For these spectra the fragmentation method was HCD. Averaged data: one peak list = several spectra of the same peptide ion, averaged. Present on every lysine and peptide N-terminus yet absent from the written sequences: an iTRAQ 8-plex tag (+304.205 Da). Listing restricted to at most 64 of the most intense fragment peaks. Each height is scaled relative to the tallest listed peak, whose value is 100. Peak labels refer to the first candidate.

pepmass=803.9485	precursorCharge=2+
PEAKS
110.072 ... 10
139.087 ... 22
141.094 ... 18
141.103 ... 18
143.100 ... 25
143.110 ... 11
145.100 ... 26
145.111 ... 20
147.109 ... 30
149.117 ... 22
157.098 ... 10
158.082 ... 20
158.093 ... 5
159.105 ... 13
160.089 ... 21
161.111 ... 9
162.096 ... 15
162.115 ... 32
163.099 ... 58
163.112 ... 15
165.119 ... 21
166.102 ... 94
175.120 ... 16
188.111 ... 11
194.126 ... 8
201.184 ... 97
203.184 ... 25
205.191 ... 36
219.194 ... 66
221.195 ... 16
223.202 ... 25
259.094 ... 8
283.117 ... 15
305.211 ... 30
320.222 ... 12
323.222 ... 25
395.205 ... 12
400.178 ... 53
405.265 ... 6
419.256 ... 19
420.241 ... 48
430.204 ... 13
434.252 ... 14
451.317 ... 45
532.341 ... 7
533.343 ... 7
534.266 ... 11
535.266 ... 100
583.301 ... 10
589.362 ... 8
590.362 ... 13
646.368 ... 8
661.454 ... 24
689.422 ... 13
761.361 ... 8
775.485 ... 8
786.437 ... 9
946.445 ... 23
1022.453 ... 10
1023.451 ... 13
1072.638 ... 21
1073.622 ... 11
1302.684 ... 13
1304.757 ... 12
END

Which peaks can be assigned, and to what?
451.317 is y1 +K, 661.454 is y3 +PL, 775.485 is y4 +N, 1072.638 is y7 +PEA, 420.241 is b1 +D, 535.266 is b2 +D, 761.361 is b4 +PE, 946.445 is b6 +AN, 305.211 is cleaved tag

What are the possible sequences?
DDPEANPLK
Assignment confidence: firm, 99%

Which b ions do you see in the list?
b1, b2, b4 and b6.

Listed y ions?
y1, y3, y4 and y7.

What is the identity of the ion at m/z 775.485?
The peak at m/z 775.485 is y4: the last 4 residues (NPLK), charge 1+.